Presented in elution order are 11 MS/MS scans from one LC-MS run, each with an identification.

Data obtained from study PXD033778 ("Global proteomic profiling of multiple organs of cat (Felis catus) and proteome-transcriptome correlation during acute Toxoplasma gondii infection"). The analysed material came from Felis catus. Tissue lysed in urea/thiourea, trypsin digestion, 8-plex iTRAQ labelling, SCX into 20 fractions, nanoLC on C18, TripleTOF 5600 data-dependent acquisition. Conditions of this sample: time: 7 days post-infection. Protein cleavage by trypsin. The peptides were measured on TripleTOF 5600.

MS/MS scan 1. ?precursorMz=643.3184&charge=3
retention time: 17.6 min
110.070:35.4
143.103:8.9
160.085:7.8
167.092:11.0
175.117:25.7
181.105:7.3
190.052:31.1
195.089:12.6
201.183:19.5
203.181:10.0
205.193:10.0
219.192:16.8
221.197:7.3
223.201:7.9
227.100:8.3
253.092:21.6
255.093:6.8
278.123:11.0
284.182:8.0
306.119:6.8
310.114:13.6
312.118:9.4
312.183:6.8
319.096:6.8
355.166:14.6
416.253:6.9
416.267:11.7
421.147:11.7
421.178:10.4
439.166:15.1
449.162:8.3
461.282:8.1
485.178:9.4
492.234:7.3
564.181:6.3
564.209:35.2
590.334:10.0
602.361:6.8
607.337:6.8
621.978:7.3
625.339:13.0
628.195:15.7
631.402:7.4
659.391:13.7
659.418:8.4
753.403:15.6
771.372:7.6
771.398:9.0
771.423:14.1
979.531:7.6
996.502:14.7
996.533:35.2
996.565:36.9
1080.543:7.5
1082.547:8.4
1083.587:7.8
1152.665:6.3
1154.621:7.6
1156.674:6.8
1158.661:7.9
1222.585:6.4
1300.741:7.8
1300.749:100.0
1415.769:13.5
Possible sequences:
* [Acetyl]-M[Oxidation]EGHDPK[iTRAQ8plex]EPEQLR (99%)
Mods: acetylation on the N-terminus, oxidation on M1 and an iTRAQ 8-plex tag on K7; Calculated mass: 1926.9412 Da; Share of listed intensity explained: 36%
Ion assignments: 110.070 [imm(H)]; 175.117 [y1]; 190.052 [b1]; 310.114 [int(GHD)]; 312.118 [b3-CH4SO]; 319.096 [b2]; 416.267 [y3]; 602.361 [y7²⁺]; 625.339 [y5-NH3]; 628.195 [b5]; 753.403 [y6-H2O]; 771.398 [y6]; 1300.749 [y8]; 1415.769 [y9]

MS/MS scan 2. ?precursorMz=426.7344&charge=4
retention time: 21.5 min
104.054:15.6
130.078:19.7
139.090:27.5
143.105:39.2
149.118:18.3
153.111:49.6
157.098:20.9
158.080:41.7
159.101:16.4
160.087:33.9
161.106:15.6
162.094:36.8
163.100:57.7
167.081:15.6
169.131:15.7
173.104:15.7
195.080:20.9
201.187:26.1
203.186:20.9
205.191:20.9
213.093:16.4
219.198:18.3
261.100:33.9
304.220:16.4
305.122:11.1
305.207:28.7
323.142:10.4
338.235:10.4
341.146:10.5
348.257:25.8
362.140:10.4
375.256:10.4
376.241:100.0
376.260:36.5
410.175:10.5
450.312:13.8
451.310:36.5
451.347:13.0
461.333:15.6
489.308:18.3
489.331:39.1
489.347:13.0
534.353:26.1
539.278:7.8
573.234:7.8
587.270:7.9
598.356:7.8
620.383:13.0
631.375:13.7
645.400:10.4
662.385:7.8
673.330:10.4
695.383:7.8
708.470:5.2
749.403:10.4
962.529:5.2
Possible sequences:
* [iTRAQ8plex]-ALMETQQM[Oxidation]K[iTRAQ8plex] (85%)
* another sequence or form (15%)
Mods: an iTRAQ 8-plex tag on the N-terminus, oxidation on M8 and an iTRAQ 8-plex tag on K9; Calculated mass: 1702.9207 Da; Share of listed intensity explained: 25%
Ion assignments: 104.054 [imm(M)]; 348.257 [a1]; 376.241 [b1]; 451.310 [y1]; 461.333 [a2]; 489.331 [b2]; 534.353 [y2-CH4SO]; 598.356 [y2]; 620.383 [b3]; 749.403 [b4]

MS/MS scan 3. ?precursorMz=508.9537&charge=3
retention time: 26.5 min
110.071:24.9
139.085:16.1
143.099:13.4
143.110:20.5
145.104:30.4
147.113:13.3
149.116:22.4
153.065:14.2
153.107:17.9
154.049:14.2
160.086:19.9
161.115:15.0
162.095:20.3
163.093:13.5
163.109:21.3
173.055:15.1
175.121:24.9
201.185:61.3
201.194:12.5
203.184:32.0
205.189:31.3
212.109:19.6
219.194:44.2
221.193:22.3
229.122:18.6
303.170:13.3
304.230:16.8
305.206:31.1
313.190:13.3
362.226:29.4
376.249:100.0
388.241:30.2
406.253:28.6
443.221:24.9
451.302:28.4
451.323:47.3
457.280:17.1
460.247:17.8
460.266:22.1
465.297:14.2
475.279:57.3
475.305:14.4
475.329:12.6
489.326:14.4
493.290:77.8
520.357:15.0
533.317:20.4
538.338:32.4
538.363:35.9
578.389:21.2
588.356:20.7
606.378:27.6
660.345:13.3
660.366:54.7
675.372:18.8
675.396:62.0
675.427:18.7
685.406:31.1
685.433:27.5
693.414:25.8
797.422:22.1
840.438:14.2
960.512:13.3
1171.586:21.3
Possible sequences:
* [iTRAQ8plex]-TSLSM[Oxidation]FSK[iTRAQ8plex] (99%)
Mods: an iTRAQ 8-plex tag on the N-terminus, oxidation on M5 and an iTRAQ 8-plex tag on K8; Calculated mass: 1523.8479 Da; Share of listed intensity explained: 27%
Ion assignments: 406.253 [b1]; 451.323 [y1]; 460.247 [y5²⁺]; 465.297 [a2]; 475.279 [b2-H2O]; 493.290 [b2]; 578.389 [a3]; 588.356 [b3-H2O]; 606.378 [b3]; 675.396 [b4-H2O]; 685.406 [y3]; 693.414 [b4]; 840.438 [b5]

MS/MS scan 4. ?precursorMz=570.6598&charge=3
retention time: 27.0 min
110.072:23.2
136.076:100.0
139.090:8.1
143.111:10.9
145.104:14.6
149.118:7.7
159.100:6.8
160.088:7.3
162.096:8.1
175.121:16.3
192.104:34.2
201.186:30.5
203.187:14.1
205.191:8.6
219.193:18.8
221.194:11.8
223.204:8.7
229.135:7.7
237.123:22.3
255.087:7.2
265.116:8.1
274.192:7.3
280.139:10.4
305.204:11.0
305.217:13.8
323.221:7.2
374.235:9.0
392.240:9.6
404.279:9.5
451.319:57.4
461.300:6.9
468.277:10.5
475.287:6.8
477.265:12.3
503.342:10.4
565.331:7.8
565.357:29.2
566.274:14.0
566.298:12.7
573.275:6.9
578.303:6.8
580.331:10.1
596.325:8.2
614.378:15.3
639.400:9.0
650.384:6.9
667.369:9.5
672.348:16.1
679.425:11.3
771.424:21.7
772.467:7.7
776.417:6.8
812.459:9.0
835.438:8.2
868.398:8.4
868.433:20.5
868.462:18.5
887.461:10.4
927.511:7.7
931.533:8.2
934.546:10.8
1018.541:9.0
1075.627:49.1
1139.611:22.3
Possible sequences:
* [iTRAQ8plex]-TC[Carbamidomethyl]PLPGTDLK[iTRAQ8plex] (90%)
Mods: an iTRAQ 8-plex tag on the N-terminus, carbamidomethylation on C2 and an iTRAQ 8-plex tag on K10; Calculated mass: 1708.9643 Da; Share of listed intensity explained: 11%
Ion assignments: 274.192 [y2-NH3²⁺]; 451.319 [y1]; 566.298 [b2]; 679.425 [y3]; 776.417 [b4]; 934.546 [y6]

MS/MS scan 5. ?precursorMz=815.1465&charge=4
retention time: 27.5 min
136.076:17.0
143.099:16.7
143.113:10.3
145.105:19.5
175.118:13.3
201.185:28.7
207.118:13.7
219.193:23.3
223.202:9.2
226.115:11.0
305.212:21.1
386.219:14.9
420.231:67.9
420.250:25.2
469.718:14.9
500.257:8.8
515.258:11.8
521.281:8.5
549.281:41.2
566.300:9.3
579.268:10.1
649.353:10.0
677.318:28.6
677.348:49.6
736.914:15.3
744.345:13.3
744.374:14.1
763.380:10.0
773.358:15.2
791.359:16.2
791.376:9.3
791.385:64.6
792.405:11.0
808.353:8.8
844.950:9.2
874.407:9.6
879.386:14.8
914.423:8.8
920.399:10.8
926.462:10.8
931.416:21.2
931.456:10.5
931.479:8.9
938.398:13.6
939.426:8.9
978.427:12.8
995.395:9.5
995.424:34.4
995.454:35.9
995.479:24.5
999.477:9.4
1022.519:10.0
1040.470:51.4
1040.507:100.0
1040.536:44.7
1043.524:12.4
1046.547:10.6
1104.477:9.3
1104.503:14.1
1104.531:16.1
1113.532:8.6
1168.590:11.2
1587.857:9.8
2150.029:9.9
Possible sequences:
* [iTRAQ8plex]-DEQNM[Oxidation]GLSFYTDK[iTRAQ8plex]PQATQEQM[Oxidation]R (90%)
Mods: an iTRAQ 8-plex tag on the N-terminus, oxidation on M5, an iTRAQ 8-plex tag on K13 and oxidation on M21; Calculated mass: 3256.5590 Da; Share of listed intensity explained: 44%
Ion assignments: 136.076 [imm(Y)]; 175.118 [y1]; 305.212 [tag ion]; 420.231 [b1]; 521.281 [a2]; 549.281 [b2]; 649.353 [a3]; 677.348 [b3]; 763.380 [a4]; 773.358 [b4-H2O]; 791.385 [b4]; 808.353 [y6]; 879.386 [y7]; 920.399 [b5-H2O]; 938.398 [b5]; 978.427 [b6-NH3]; 995.454 [b6]; 1040.507 [y9-CH4SO]; 1104.503 [y9]; 2150.029 [y15]

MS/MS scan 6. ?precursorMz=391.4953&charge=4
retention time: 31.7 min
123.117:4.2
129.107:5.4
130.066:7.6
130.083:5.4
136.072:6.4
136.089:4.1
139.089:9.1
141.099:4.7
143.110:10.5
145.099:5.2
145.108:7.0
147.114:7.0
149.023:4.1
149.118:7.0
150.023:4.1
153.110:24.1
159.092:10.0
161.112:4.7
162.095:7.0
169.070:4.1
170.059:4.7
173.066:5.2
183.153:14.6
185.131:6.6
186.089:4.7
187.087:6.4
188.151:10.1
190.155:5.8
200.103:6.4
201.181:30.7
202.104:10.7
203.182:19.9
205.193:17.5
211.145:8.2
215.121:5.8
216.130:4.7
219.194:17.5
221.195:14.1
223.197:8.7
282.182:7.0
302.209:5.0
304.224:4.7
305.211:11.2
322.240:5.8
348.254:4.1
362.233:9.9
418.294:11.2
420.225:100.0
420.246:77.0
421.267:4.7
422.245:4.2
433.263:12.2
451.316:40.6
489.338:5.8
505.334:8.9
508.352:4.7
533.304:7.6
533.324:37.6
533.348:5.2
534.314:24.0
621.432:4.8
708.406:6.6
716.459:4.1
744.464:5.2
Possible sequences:
* [iTRAQ8plex]-DLPLAQGIK[iTRAQ8plex] (90%)
Mods: an iTRAQ 8-plex tag on the N-terminus and an iTRAQ 8-plex tag on K9; Calculated mass: 1561.9653 Da; Share of listed intensity explained: 25%
Ion assignments: 282.182 [int(PLA)]; 305.211 [tag ion]; 420.246 [b1]; 451.316 [y1]; 505.334 [a2]; 533.324 [b2]; 621.432 [y3]

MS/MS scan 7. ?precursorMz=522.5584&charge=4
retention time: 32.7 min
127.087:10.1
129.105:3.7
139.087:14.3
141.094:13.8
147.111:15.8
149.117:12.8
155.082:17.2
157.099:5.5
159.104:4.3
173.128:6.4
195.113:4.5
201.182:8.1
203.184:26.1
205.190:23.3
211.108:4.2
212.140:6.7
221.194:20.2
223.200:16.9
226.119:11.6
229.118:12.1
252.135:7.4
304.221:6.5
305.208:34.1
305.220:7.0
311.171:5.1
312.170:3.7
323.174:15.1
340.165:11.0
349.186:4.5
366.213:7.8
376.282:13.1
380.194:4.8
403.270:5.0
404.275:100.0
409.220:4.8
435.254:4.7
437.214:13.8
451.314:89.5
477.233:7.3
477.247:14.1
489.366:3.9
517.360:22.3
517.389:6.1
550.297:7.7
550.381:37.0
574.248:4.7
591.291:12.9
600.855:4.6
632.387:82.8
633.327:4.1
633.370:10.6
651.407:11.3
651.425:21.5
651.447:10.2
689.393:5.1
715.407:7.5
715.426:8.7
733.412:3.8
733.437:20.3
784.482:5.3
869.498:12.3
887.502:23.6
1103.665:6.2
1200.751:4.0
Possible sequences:
* [iTRAQ8plex]-VLDTPGPPQNLTVK[iTRAQ8plex] (99%)
Mods: an iTRAQ 8-plex tag on the N-terminus and an iTRAQ 8-plex tag on K14; Calculated mass: 2086.2248 Da; Share of listed intensity explained: 56%
Ion assignments: 127.087 [int(PG-CO)]; 155.082 [int(PG)]; 229.118 [int(LD)]; 305.208 [tag ion]; 349.186 [int(PGPP)]; 376.282 [a1]; 404.275 [b1]; 451.314 [y1]; 489.366 [a2]; 517.360 [b2]; 550.381 [y2]; 600.855 [y8²⁺]; 632.387 [b3]; 651.425 [y3]; 715.426 [b4-H2O]; 733.437 [b4]; 869.498 [b6-H2O]; 887.502 [b6]; 1103.665 [y7]

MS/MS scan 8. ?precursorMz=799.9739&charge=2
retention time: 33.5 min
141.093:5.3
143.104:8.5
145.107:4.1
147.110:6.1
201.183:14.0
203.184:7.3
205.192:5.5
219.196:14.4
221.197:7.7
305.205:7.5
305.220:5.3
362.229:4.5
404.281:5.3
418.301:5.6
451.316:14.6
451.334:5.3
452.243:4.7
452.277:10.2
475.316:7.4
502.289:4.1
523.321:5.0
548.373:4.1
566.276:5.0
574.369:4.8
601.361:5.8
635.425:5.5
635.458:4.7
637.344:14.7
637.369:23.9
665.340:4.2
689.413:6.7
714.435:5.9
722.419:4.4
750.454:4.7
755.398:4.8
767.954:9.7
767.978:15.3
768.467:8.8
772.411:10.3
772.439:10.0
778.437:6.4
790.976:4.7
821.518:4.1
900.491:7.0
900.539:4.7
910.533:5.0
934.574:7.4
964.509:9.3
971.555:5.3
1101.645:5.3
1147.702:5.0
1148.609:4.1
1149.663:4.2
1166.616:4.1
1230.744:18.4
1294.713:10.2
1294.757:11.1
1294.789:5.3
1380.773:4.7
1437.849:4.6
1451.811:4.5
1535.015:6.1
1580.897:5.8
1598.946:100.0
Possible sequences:
* [iTRAQ8plex]-M[Oxidation]NVLADALK[iTRAQ8plex] (99%)
Mods: an iTRAQ 8-plex tag on the N-terminus, oxidation on M1 and an iTRAQ 8-plex tag on K9; Calculated mass: 1597.9323 Da; Share of listed intensity explained: 21%
Ion assignments: 451.316 [y1]; 452.243 [b1]; 502.289 [b2-CH4SO]; 566.276 [b2]; 601.361 [b3-CH4SO]; 635.425 [y3]; 637.369 [a3]; 714.435 [b4-CH4SO]; 750.454 [y4]; 778.437 [b4]; 790.976 [p-H2O²⁺]; 821.518 [y5]; 934.574 [y6]; 964.509 [b6]; 1147.702 [y8]; 1148.609 [b8]

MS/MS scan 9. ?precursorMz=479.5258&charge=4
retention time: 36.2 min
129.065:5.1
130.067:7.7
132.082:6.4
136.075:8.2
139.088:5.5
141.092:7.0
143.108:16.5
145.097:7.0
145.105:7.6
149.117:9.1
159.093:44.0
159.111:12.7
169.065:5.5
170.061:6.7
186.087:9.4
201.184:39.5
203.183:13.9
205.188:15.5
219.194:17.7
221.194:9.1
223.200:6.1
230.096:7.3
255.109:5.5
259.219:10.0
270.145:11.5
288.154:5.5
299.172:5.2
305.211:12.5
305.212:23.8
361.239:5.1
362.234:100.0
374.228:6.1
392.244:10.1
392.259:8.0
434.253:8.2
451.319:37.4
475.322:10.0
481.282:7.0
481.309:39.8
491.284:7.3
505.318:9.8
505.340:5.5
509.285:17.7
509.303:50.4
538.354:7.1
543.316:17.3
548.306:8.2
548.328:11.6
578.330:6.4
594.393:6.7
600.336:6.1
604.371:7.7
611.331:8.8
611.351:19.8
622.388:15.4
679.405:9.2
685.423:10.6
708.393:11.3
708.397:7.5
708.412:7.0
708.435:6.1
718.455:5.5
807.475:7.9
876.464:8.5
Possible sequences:
* [iTRAQ8plex]-GFLGQSVTLPC[Carbamidomethyl]K[iTRAQ8plex] (99%)
Mods: an iTRAQ 8-plex tag on the N-terminus, carbamidomethylation on C11 and an iTRAQ 8-plex tag on K12; Calculated mass: 1914.0858 Da; Share of listed intensity explained: 42%
Ion assignments: 270.145 [int(SVT-H2O)]; 288.154 [int(SVT)]; 299.172 [int(LGQ)]; 305.212 [tag ion]; 362.234 [b1]; 451.319 [y1]; 481.309 [a2]; 491.284 [b2-H2O]; 509.303 [b2]; 594.393 [a3]; 604.371 [b3-H2O]; 611.351 [y2]; 622.388 [b3]; 679.405 [b4]; 708.397 [y3]; 807.475 [b5]

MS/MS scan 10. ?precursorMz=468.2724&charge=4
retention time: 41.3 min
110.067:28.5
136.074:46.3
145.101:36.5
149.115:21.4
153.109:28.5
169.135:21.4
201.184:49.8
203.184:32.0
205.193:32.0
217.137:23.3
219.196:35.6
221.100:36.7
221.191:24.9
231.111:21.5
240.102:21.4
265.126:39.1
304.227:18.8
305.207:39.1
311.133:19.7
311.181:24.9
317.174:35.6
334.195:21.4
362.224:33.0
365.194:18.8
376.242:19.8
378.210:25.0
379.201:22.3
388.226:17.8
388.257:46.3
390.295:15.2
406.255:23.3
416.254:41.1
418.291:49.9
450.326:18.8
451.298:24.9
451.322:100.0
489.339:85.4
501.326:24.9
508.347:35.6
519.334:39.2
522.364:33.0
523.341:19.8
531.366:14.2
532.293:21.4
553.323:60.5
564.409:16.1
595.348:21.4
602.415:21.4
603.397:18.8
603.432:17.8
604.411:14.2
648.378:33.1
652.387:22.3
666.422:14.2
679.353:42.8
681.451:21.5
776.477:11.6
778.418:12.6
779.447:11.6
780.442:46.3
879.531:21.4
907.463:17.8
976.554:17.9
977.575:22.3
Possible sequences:
* [iTRAQ8plex]-TLEFVPVNLHLQR (99%)
Mods: an iTRAQ 8-plex tag on the N-terminus; Calculated mass: 1869.0779 Da; Share of listed intensity explained: 20%
Ion assignments: 110.067 [imm(H)]; 305.207 [tag ion]; 406.255 [b1]; 416.254 [y3]; 501.326 [b2-H2O]; 519.334 [b2]; 553.323 [y4]; 648.378 [b3]; 780.442 [y6]; 879.531 [y7]; 976.554 [y8]

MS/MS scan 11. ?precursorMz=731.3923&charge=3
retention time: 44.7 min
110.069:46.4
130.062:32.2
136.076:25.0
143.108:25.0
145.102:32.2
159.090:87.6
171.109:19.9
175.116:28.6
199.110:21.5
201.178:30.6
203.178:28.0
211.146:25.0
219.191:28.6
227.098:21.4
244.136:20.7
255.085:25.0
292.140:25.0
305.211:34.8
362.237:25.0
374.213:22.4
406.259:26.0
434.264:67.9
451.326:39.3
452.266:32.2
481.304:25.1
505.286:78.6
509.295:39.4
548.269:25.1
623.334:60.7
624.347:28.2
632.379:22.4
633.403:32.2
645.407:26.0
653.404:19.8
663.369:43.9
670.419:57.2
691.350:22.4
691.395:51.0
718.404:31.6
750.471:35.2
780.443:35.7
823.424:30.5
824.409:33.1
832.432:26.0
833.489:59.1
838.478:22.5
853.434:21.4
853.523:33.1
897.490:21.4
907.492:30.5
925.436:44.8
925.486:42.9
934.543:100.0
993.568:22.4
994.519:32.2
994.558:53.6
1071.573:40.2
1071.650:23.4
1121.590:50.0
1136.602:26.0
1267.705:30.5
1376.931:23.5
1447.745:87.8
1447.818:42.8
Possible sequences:
* [iTRAQ8plex]-EAWFSPVHTYPLLATR (90%)
Mods: an iTRAQ 8-plex tag on the N-terminus; Calculated mass: 2191.1733 Da; Share of listed intensity explained: 33%
Ion assignments: 110.069 [imm(H)]; 136.076 [imm(Y)]; 159.090 [imm(W)]; 175.116 [y1]; 305.211 [tag ion]; 406.259 [a1]; 505.286 [b2]; 653.404 [y6-NH3]; 663.369 [a3]; 670.419 [y6]; 833.489 [y7]; 925.486 [b5]; 934.543 [y8]; 1071.573 [y9]; 1121.590 [b7]; 1267.705 [y11]